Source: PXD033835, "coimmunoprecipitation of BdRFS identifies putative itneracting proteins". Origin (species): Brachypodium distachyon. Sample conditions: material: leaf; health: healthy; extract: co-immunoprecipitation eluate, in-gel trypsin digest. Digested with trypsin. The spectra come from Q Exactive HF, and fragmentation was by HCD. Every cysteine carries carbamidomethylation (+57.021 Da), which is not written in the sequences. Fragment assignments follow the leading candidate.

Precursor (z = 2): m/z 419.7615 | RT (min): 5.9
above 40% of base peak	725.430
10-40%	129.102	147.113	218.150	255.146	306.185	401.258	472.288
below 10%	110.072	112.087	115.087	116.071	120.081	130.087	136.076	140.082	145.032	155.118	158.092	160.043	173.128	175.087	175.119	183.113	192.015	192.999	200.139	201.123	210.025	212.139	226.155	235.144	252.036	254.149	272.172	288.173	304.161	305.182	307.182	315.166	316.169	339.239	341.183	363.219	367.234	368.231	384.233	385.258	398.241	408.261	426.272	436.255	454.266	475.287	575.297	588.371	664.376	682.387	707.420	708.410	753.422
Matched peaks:
- imm(H), 110.072
- y1-H2O, 129.102
- y1-NH3, 130.087
- y1, 147.113
- y2-H2O, 200.139
- y2-NH3, 201.123
- y2, 218.150
- y4, 475.287
- y5, 588.371
Ranking:
1. HLLKEAK (prob. 45%)